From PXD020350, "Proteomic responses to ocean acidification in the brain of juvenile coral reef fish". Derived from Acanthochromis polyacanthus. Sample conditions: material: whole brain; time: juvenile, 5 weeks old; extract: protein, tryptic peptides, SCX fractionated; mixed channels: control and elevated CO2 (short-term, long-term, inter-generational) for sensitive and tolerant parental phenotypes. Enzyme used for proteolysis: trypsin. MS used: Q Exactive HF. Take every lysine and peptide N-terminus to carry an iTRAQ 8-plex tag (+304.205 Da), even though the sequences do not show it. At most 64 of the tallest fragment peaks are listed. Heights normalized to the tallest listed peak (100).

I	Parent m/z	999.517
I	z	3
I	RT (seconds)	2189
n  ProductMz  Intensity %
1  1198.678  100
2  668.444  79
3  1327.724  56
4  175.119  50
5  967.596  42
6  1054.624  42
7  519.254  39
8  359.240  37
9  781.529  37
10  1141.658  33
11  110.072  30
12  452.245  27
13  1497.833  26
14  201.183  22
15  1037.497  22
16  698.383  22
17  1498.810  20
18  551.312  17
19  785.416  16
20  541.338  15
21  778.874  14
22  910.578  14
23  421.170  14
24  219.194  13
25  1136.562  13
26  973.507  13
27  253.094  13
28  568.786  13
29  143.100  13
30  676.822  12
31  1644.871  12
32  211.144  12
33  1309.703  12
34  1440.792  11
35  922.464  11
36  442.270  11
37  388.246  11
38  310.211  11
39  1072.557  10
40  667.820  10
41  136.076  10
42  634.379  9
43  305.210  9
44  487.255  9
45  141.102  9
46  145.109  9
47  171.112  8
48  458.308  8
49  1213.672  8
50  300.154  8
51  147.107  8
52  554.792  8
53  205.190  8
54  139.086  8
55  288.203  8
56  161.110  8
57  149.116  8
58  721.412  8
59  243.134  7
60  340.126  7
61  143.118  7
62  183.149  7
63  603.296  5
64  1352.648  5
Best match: M[Oxidation]VFSHDVSEFGLEGSSGELPLVAIR
Chance of being right: 99%
Lower-ranked matches: none
Elemental formula: C126[13C]7H210N33[15N]O42S
Share of listed intensity explained: 81%
Precursor neutral mass: 2995.529 Da
Stretches of unproven order: S8-E9, P20-L21
Matched peaks: 110.072: Imm-H, 143.118: internal GL-CO, 171.112: internal GL, 175.119: y1, 183.149: internal LP-CO, 211.144: internal LP, 243.134: internal LE, 253.094: internal HD, 288.203: y2, 300.154: internal GLE, 305.210: cleaved tag, 310.211: internal PLV, 340.126: internal SHD, 359.240: y3, 421.170: internal SEFG, 452.245: b1, 458.308: y4, 519.254: b6 2+, 551.312: b2, 568.786: b7 2+, 603.296: b8-H2O 2+, 667.820: b9-H2O 2+, 668.444: y6, 676.822: b9 2+, 698.383: b3, 778.874: b11 2+, 781.529: y7, 785.416: b4, 910.578: y8, 922.464: b5, 967.596: y9, 973.507: b6-CH4SO, 1037.497: b6, 1054.624: y10, 1136.562: b7, 1141.658: y11, 1198.678: y12, 1309.703: y13-H2O, 1327.724: y13, 1352.648: b9, 1440.792: y14, 1497.833: y15, 1644.871: y16